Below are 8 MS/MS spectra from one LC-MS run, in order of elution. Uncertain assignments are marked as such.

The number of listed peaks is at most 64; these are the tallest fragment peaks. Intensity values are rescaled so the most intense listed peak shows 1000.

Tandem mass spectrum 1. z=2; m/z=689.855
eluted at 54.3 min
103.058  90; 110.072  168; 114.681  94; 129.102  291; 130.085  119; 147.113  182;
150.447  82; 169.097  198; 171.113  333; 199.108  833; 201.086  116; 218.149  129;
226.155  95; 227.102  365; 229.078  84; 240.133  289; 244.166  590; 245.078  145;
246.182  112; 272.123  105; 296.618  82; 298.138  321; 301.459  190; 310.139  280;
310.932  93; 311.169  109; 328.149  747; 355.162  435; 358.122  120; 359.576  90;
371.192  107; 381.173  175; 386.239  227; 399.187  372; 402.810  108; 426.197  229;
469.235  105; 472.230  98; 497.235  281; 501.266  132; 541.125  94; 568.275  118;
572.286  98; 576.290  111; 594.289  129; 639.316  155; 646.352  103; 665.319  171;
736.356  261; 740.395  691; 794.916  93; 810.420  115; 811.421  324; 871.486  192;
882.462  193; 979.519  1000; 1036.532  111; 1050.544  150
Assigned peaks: 147.11 y1 +K, 244.17 y2 +P, 386.24 y4 +AA, 501.27 y5 +D, 740.40 y8 +PAA, 882.46 y10 +AA, 979.52 y11 +P, 199.11 b2 +TP, 328.15 b3 +E, 399.19 b4 +A, 129.10 y1-H2O, 130.09 y1-NH3, 226.16 y2-H2O, 310.14 b3-H2O, 381.17 b4-H2O, 171.11 a2, 371.19 a4, 169.10 int(AP), 201.09 int(EA), 227.10 int(PE), 240.13 int(APA), 298.14 int(PEA), 311.17 int(APAA), 355.16 int(PAAD), 426.20 int(PAADA), 497.24 int(PAADAA)
Peptide: TPEAPAAPAADAAPK selected as M+1
Estimated confidence: 0.99
Monoisotopic mass: 1376.6936 Da

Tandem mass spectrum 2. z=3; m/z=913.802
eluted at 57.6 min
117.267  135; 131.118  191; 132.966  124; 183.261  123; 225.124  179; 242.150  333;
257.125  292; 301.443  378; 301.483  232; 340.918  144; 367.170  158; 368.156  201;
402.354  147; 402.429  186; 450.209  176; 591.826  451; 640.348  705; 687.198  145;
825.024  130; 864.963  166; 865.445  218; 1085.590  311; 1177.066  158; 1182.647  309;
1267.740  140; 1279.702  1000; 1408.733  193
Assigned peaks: 1085.59 y10, 1182.65 y11 +P, 591.83 y11²⁺, 1279.70 y12 +P, 640.35 y12²⁺, 864.96 y16²⁺, 242.15 b2 +LQ, 225.12 b2-NH3, 257.13 int(QQ), 450.21 int(QPHS)
Peptide: LQQQQQQQPHSQPPPLQSSPVTTR selected as M+1
Estimated confidence: 0.50

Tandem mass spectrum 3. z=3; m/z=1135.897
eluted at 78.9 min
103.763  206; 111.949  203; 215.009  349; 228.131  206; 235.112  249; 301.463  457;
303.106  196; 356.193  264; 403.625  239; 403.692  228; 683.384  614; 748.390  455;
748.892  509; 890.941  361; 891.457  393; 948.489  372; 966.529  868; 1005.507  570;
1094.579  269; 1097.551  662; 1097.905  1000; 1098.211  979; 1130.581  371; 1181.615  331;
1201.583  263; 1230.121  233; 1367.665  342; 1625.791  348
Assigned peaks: 683.38 y7, 966.53 y10 +P[Oxidation]GL, 1094.58 y12 +GA, 1181.62 y13 +S, 1367.67 y15 +GE, 748.39 y16²⁺ +K, 890.94 y19²⁺ +P[Oxidation]GD, 1097.55 y36³⁺, 948.49 b10, 1005.51 b11 +G, 1625.79 b18, 748.89 y16²⁺ iso1
Peptide: DGPRGPTGPIGPP[Oxidation]GPAGQP[Oxidation]GDKGESGAP[Oxidation]GLP[Oxidation]GIAGPR
Estimated confidence: 0.35

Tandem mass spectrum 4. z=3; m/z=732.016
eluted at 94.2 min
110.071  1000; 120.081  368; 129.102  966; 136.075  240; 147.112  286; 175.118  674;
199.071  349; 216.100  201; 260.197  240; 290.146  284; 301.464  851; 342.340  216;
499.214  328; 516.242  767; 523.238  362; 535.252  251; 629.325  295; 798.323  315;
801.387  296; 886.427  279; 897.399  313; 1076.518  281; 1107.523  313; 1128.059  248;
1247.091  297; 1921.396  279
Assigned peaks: 175.12 y1 +R, 290.15 y2 +D, 516.24 y4 +PE, 629.33 y5 +I, 523.24 b8²⁺, 499.21 y4-NH3, 110.07 imm. H, 120.08 imm. F, 136.08 imm. Y
Peptide: KMNSWFNHANYGLIPEDR selected as M+2
Estimated confidence: 0.85
Monoisotopic mass: 2191.0269 Da

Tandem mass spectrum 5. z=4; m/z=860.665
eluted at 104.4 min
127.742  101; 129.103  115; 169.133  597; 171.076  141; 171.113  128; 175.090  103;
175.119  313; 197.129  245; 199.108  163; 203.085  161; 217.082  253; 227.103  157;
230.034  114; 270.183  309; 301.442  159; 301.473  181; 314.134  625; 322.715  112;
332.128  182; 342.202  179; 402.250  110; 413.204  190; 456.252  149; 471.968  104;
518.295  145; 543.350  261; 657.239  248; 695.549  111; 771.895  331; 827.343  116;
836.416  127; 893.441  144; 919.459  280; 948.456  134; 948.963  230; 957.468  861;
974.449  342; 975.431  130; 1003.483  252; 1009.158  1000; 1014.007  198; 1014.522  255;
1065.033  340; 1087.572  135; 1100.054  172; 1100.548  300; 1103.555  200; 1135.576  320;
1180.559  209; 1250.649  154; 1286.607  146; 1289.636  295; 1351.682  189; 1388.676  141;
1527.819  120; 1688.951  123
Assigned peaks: 175.12 y1 +R, 771.90 y12²⁺, 836.42 y13²⁺ +E, 893.44 y14²⁺ +N, 957.47 y16²⁺ +GA, 1014.01 y17²⁺ +I, 1100.05 y19²⁺ +AT, 1135.58 y20²⁺ +A, 1009.16 y27³⁺, 217.08 b2 +TD, 314.13 b3 +P, 413.20 b4 +V, 948.46 y16-H2O²⁺, 948.96 y16-NH3²⁺, 657.24 int(PEEGED), 1100.55 y19²⁺ iso1
Peptide: TDPVPEEGEDVAATIGANEPLSEEEREELRR selected as M+2
Estimated confidence: 0.90
Monoisotopic mass: 3436.6230 Da

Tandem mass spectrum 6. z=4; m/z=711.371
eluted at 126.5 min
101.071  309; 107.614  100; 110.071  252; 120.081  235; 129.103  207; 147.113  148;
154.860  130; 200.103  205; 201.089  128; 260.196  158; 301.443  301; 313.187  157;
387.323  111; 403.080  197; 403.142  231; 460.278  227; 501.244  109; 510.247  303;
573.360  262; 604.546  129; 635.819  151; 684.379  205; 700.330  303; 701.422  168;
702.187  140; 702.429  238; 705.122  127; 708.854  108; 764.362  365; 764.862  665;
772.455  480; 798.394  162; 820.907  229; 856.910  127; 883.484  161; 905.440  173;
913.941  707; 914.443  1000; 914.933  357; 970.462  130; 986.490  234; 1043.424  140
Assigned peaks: 147.11 y1 +K, 260.20 y2 +L, 460.28 y4 +AE, 573.36 y5 +I, 701.42 y6 +Q, 772.46 y7 +A, 986.49 b9, 635.82 b11²⁺ +FH, 700.33 b12²⁺ +E, 764.36 b13²⁺ +Q, 820.91 b14²⁺ +I, 913.94 b16²⁺ +AD, 970.46 b17²⁺ +L, 129.10 y1-H2O, 883.48 y8-NH3, 905.44 b16-NH3²⁺, 200.10 int(QA), 201.09 int(EA), 313.19 int(QIA), 403.14 int(EASD), 101.07 imm. Q, 110.07 imm. H, 120.08 imm. F, 702.43 y6 iso1, 764.86 b13²⁺ iso1, 914.44 b16²⁺ iso1
Peptide: RKLEGEASDFHEQIADLQAQIAELK selected as M+3
Estimated confidence: 0.98
Monoisotopic mass: 2838.4512 Da

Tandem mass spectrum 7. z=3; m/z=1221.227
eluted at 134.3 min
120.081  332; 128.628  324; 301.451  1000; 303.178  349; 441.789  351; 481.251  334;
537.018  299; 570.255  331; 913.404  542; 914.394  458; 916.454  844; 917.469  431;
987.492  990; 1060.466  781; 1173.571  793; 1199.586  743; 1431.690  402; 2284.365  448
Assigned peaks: 303.18 y2 +QR, 916.45 y8, 987.49 y9 +A, 1173.57 y10 +W, 913.40 b8, 1060.47 b9 +F, 570.26 b10-H2O²⁺, 120.08 imm. F
Peptide: AAEFHEDLFPDAAGSTPASDAQAWWAGSNQQVQR selected as M+3
Estimated confidence: 0.60

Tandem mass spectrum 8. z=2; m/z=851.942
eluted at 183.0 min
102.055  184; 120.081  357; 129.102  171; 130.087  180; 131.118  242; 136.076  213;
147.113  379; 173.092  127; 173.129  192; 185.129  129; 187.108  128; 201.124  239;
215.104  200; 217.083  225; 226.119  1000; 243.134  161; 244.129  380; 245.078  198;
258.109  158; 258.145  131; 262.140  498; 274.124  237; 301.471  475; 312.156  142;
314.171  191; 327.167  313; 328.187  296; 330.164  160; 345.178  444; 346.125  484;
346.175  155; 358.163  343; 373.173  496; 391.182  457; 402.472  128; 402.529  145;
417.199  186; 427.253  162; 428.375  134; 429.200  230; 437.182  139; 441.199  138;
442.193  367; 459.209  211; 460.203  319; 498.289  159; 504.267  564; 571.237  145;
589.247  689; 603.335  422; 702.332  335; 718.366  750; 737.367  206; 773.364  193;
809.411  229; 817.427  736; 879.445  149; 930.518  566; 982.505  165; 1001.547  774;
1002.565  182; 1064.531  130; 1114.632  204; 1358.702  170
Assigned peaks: 147.11 y1 +K, 262.14 y2 +D, 391.18 y3 +E, 504.27 y4 +L, 603.34 y5 +V, 718.37 y6 +D, 817.43 y7 +V, 930.52 y8 +L, 1001.55 y9 +A, 1114.63 y10 +L, 1358.70 y12 +DE, 244.13 b2 +[Carbamyl]-SL, 345.18 b3 +T, 460.20 b4 +D, 589.25 b5 +E, 702.33 b6 +L, 773.36 b7 +A, 129.10 y1-H2O, 130.09 y1-NH3, 373.17 y3-H2O, 226.12 b2-H2O, 327.17 b3-H2O, 442.19 b4-H2O, 571.24 b5-H2O, 185.13 int(LA), 187.11 int(VD-CO), 215.10 int(VD), 217.08 int(TD), 243.13 int(EL), 245.08 int(DE), 312.16 int(LTD-H2O), 314.17 int(ELA), 328.19 int(LVD), 330.16 int(LTD), 346.13 int(TDE), 358.16 int(DEL), 427.25 int(ELAL), 429.20 int(DELA), 459.21 int(LTDE), 102.06 imm. E
Peptide: [Carbamyl]-SLTDELALVDVLEDK
Estimated confidence: 0.90
Monoisotopic mass: 1701.8673 Da

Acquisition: The sample was prepared from Sus scrofa domesticus. The peptides come from proteins digested with trypsin. Measured on Q Exactive HF (HCD).